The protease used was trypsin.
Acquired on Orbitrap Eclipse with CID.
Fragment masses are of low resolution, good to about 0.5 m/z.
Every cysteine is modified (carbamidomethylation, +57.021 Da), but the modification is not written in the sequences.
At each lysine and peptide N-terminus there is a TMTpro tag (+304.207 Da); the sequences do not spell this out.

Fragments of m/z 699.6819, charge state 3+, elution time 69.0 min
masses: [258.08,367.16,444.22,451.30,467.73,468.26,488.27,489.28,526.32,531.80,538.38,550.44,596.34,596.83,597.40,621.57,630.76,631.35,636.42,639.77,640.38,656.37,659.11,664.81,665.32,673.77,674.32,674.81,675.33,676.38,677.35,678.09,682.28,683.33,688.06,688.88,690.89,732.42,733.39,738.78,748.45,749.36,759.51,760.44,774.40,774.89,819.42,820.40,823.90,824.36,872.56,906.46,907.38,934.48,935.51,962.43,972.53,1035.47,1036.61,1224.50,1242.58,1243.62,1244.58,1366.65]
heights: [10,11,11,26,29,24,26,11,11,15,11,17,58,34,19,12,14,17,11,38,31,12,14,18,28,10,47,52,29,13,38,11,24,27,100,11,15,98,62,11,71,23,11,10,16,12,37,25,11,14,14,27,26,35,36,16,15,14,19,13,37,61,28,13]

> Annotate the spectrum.
ion	m/z
y4	488.27
y6 +PF	732.42
y7 +S	819.42
y8 +S	906.46
y9 +E	1035.47
b4	677.35
b5 +A	748.45
b6 +W	934.48
b8^2 +QE	596.34
b9^2 +S	639.77
b10^2 +S	683.33
b15^2	962.43
b10-H2O^2	674.32
y4 iso1	489.28
b5 iso1	749.36
y7 iso1	820.40

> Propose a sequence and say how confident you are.
GDTVAWQESSPFGQQR
Confidence in the match: almost certain, 99%

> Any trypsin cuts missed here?
There are none.